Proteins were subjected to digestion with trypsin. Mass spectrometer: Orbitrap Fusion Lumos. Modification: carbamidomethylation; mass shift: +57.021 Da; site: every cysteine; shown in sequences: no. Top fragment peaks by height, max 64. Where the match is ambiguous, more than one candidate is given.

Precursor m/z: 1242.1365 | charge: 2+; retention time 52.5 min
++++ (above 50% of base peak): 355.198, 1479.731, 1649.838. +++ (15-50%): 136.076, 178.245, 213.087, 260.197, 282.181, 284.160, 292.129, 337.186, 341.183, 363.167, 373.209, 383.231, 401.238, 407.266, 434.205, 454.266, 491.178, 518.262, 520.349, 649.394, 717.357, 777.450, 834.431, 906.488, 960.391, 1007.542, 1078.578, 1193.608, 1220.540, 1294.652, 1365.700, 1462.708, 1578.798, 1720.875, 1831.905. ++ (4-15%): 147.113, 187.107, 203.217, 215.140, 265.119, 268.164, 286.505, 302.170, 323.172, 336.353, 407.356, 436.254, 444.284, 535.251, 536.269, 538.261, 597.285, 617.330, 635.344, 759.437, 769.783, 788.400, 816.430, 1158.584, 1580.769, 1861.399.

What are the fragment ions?
ion	m/z
y_13	1479.731
y_15	1649.838
y_14	1578.798
y_16	1720.875
y_11	1294.652
internal YQ	292.129
y_6	777.450
internal AYQ	363.167
y_3	407.266
y_4	520.349
y_9	1078.578
y_8	1007.542
y_12	1365.700
y_10	1193.608
y_17-NH3	1831.905
internal QELF	518.262
internal SLTA	373.209
y_13-NH3	1462.708
y_7	906.488
y_5	649.394
b_8	834.431
internal AYQA	434.205
b_3-H2O	282.181
internal SLT-H2O	284.160
imm. Y	136.076
b_4-H2O	383.231
b_4	401.238
b_5-H2O	454.266
y_2	260.197
y_1	147.113
b_6	635.344
internal SLT	302.170
b_8-H2O	816.430
b_6-H2O	617.330
b_2	187.107
y_6-H2O	759.437
internal LT	215.140

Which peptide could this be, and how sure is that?
VSLTAYQAAVNATDATEQELFLK, probability 99%

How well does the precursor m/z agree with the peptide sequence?
Computed m/z 1242.1368, giving -0.3 ppm error.

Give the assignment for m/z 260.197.
The ion y_2 gives the peak at m/z 260.197; it corresponds to the last 2 residues (LK), charge 1+.

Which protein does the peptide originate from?
DNA recombination protein RmuC (CTM58_13635, A0A2M8TQ43), residues 251 to 273; it is shared, with other genes numbering 12.

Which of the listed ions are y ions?
y1, y2, y3, y4, y5, y6, y7, y8, y9, y10, y11, y12, y13, y14, y15 and y16.